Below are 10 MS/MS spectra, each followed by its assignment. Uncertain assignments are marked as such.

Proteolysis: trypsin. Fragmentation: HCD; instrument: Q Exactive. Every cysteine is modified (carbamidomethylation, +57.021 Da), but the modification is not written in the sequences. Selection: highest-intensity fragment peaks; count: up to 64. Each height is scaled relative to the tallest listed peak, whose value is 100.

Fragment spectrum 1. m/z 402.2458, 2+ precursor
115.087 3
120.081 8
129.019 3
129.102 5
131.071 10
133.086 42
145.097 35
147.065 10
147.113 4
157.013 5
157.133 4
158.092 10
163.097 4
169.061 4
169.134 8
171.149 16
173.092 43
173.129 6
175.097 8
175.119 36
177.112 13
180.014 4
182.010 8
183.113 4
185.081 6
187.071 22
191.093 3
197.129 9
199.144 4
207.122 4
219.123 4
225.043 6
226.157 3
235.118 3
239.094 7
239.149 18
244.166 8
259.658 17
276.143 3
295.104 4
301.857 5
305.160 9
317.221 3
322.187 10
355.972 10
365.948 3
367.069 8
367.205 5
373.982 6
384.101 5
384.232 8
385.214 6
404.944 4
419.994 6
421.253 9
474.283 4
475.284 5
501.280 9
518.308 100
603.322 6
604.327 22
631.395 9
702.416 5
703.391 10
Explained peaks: 175.12 is y1 +R; 322.19 is y2 +F; 421.25 is y3 +V; 518.31 is y4 +P; 259.66 is y4 2+; 631.40 is y5 +I; 173.09 is b2 +TA; 158.09 is y1-NH3; 305.16 is y2-NH3; 501.28 is y4-NH3; 145.10 is a2; 169.13 is internal PV-CO; 197.13 is internal PV; 120.08 is Imm-F
Best match: TAIPVFR 0.90
Mods: none; Order not shown by the fragments: T1-A2

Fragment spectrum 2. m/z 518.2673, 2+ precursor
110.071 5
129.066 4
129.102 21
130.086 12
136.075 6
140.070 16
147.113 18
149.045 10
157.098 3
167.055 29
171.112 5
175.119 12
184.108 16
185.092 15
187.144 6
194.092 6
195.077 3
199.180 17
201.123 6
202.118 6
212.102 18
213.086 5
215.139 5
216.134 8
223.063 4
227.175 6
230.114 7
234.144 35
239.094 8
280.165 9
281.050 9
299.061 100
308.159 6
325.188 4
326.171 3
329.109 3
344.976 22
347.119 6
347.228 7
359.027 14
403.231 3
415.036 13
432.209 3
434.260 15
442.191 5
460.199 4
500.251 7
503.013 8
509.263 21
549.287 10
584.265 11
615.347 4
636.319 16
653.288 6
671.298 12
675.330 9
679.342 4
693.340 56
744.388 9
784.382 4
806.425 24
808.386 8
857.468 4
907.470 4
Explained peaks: no ion series assigned
Best match: not identified

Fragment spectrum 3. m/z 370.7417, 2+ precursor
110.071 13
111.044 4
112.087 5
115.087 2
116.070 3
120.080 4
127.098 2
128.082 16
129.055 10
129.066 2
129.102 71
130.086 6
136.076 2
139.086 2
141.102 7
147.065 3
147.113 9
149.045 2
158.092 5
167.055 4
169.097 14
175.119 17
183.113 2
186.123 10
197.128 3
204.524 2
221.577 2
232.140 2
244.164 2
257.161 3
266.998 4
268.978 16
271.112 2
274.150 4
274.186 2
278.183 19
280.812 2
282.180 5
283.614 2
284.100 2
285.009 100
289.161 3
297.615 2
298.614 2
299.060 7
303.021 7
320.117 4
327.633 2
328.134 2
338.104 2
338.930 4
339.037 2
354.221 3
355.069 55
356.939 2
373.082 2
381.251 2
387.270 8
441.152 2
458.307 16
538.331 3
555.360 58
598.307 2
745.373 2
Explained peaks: 175.12 is y1 +R; 274.19 is y2 +V; 387.27 is y3 +I; 458.31 is y4 +A; 555.36 is y5 +P; 278.18 is y5 2+; 186.12 is b2 +GK; 158.09 is y1-NH3; 257.16 is y2-NH3; 538.33 is y5-NH3; 169.10 is b2-NH3; 282.18 is internal PAI; 381.25 is internal PAIV; 112.09 is Imm-R-NH3
Best match: GKPAIVR 0.90
Mods: none; Order not shown by the fragments: G1-K2

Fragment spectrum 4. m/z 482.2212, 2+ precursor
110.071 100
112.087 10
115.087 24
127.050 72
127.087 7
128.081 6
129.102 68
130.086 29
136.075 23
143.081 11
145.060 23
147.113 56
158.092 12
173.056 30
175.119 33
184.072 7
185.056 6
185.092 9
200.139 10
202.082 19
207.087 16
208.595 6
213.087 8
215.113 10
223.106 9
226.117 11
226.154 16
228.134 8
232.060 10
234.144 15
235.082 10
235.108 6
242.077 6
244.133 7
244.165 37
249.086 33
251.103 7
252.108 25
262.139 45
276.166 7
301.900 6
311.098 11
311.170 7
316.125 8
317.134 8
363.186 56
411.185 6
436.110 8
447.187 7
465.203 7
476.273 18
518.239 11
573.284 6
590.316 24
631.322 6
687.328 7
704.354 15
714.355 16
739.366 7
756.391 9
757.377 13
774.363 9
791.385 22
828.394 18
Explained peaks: 147.11 is y1 +K; 262.14 is y2 +D; 363.19 is y3 +T; 476.27 is y4 +L; 590.32 is y5 +N; 704.35 is y6 +N; 791.39 is y7 +S; 173.06 is b2 +GD; 129.10 is y1-H2O; 130.09 is y1-NH3; 244.13 is y2-H2O; 573.28 is y5-NH3; 687.33 is y6-NH3; 774.36 is y7-NH3; 242.08 is b3-H2O; 145.06 is a2; 316.13 is internal SNN
Best match: GDSNNLTDK 0.99
Mods: none; Order not shown by the fragments: G1-D2

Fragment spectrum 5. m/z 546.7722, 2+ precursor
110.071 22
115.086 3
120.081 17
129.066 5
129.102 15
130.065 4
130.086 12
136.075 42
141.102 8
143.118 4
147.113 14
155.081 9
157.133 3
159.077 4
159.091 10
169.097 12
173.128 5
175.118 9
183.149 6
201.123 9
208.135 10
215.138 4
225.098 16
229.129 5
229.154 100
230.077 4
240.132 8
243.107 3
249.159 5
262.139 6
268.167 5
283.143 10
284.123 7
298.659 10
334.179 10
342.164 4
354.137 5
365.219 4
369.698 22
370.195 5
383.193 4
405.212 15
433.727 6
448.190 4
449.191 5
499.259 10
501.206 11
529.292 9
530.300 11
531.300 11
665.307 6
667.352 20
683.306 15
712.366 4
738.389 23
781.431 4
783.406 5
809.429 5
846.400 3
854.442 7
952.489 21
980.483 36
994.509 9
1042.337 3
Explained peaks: no ion series assigned
Best match: none found

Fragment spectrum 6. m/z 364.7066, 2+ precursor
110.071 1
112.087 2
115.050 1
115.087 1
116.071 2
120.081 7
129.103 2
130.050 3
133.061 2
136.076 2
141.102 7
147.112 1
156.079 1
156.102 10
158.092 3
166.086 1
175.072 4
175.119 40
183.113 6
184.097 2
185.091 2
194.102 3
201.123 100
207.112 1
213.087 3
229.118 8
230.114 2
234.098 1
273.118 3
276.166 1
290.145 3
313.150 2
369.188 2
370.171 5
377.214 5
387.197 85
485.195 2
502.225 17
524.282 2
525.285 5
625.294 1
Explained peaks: no ion series assigned
Best match: unassigned

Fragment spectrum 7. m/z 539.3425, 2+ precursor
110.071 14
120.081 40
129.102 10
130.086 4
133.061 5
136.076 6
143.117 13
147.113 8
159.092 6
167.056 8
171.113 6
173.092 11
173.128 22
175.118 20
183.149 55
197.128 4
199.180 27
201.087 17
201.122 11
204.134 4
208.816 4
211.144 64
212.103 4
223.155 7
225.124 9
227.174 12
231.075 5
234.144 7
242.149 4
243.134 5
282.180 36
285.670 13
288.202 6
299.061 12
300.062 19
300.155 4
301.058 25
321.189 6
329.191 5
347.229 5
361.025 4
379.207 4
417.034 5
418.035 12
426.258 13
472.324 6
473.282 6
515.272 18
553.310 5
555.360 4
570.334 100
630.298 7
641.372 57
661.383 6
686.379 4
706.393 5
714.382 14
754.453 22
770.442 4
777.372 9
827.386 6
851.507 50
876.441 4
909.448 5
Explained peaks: 175.12 is y1 +R; 473.28 is y5; 570.33 is y6 +P; 285.67 is y6 2+; 641.37 is y7 +A; 321.19 is y7 2+; 754.45 is y8 +L; 851.51 is y9 +P; 426.26 is y9 2+; 227.17 is b2 +IL; 553.31 is y6-NH3; 199.18 is a2; 212.10 is internal PGG; 242.15 is internal GIA; 282.18 is internal PLA
Best match: ILPLAPGGIAR 0.95
Mods: none; Order not shown by the fragments: G7-A10

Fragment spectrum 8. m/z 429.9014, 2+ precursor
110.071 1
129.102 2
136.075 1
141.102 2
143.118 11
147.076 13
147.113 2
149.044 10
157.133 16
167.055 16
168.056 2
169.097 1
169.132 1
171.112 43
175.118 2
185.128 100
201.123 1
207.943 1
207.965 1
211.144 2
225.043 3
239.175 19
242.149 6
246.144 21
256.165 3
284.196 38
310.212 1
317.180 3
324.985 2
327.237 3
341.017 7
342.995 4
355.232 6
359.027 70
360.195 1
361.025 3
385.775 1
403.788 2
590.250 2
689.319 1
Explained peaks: no ion series assigned
Best match: unidentified

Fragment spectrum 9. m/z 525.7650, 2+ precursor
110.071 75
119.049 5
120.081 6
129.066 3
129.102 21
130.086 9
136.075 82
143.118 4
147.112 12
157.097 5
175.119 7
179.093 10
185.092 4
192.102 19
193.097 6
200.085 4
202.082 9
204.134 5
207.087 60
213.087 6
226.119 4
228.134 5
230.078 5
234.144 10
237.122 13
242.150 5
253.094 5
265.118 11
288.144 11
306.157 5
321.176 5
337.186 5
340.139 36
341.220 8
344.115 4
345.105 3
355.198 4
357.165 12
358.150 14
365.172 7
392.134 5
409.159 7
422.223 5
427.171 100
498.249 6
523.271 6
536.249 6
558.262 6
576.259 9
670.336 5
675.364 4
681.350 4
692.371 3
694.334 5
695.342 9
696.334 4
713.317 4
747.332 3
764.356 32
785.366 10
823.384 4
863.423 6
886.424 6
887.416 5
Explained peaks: no ion series assigned
Best match: unassigned

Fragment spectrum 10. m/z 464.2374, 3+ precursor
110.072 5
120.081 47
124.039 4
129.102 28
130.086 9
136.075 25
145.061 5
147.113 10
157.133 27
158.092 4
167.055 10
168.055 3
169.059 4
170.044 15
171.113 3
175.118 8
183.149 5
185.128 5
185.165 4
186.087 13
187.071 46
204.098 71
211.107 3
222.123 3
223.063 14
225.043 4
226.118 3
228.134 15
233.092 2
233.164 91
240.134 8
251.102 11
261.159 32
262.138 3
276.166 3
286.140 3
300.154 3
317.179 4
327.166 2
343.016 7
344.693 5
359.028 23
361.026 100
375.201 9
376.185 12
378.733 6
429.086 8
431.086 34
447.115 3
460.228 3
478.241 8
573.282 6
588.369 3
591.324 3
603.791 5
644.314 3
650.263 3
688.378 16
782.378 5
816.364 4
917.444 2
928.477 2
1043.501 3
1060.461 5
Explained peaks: 147.11 is y1 +K; 262.14 is y2 +D; 928.48 is y8; 1043.50 is y9 +D; 603.79 is y10 2+ +Y; 185.13 is b2 +AI; 129.10 is y1-H2O; 130.09 is y1-NH3; 157.13 is a2; 136.08 is Imm-Y
Best match: AIYDGDRPQLDK 0.75